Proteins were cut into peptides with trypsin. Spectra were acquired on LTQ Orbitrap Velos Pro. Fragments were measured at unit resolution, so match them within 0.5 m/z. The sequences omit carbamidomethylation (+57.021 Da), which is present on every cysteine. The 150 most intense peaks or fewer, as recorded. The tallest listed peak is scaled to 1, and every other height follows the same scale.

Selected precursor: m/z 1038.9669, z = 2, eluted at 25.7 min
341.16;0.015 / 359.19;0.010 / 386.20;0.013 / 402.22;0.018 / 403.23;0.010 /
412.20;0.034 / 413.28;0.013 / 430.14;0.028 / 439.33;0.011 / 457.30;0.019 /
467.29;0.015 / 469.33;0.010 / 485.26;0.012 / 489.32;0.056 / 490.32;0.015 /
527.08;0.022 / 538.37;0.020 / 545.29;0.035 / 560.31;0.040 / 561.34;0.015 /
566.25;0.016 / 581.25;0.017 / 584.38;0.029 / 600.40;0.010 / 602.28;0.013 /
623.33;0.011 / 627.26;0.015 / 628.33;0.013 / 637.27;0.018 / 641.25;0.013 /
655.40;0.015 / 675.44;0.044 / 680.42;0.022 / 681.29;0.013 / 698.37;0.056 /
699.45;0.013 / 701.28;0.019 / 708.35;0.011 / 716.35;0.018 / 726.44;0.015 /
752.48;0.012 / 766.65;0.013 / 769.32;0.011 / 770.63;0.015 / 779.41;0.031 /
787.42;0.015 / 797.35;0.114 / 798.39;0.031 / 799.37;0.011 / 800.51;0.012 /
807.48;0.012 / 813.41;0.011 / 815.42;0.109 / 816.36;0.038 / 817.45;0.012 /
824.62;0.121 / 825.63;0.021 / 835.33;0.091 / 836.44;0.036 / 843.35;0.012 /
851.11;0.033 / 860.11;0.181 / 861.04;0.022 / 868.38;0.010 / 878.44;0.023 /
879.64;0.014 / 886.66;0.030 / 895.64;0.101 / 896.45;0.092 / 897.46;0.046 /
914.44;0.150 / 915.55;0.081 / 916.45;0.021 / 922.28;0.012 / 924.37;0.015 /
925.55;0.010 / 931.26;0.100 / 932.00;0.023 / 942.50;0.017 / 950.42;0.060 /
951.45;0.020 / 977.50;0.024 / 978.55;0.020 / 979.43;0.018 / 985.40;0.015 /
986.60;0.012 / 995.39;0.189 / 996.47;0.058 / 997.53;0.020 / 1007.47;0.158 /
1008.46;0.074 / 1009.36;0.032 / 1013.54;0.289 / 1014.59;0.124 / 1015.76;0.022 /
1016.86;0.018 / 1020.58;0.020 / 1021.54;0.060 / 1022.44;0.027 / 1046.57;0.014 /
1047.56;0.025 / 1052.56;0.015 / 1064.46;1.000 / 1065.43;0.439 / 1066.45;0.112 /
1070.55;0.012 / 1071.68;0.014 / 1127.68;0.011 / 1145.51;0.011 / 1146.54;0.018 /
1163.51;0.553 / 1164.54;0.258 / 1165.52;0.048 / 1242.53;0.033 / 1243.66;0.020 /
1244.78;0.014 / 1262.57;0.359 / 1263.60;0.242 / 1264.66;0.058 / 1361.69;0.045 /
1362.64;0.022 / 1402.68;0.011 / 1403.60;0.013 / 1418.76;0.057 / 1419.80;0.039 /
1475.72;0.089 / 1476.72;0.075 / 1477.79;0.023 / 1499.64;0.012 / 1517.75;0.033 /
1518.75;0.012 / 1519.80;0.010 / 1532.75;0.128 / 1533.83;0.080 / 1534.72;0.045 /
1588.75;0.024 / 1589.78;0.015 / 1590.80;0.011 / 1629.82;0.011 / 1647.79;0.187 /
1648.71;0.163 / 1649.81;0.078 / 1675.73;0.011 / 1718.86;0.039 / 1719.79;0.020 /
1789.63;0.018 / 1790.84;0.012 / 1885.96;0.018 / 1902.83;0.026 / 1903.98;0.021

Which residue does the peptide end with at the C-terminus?
Arginine (R).

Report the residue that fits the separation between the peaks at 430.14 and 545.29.
The observed gap, 115.15, agrees with the residue mass of aspartate (D), 115.03.

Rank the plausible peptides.
  TDAAADGGGVVVGGDCDASNLR 99%

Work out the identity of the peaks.
b5-H2O: 412.20
b5-H2O M+1: 413.28
b5: 430.14
y4: 489.32
y4 M+1: 490.32
b6: 545.29
y5: 560.31
y5 M+1: 561.34
b7-H2O: 584.38
y6: 675.44
b9-H2O: 698.37
b9-H2O M+1: 699.45
b10-H2O: 797.35
b10: 815.42
b10 M+1: 816.36
y17++: 824.62
y7: 835.33
y7 M+1: 836.44
y18++: 860.11
y19++: 895.64
b11: 914.44
b11 M+1: 915.55
y20++: 931.26
y8: 950.42
y8 M+1: 951.45
b12-H2O: 995.39
b12-H2O M+1: 996.47
y9: 1007.47
y9 M+1: 1008.46
b12: 1013.54
b12 M+1: 1014.59
y10: 1064.46
y10 M+1: 1065.43
y11: 1163.51
y11 M+1: 1164.54
b15: 1242.53
b15 M+1: 1243.66
y12: 1262.57
y12 M+1: 1263.60
y13: 1361.69
y13 M+1: 1362.64
y14: 1418.76
y14 M+1: 1419.80
y15: 1475.72
y15 M+1: 1476.72
b17: 1517.75
b17 M+1: 1518.75
y16: 1532.75
y16 M+1: 1533.83
b18: 1588.75
b18 M+1: 1589.78
y17: 1647.79
y17 M+1: 1648.71
y18: 1718.86
y18 M+1: 1719.79
b21: 1902.83
b21 M+1: 1903.98

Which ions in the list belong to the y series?
y4, y5, y6, y7, y8, y9, y10, y11, y12, y13, y14, y15, y16, y17, y18, y19 and y20.

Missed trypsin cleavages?
It has none.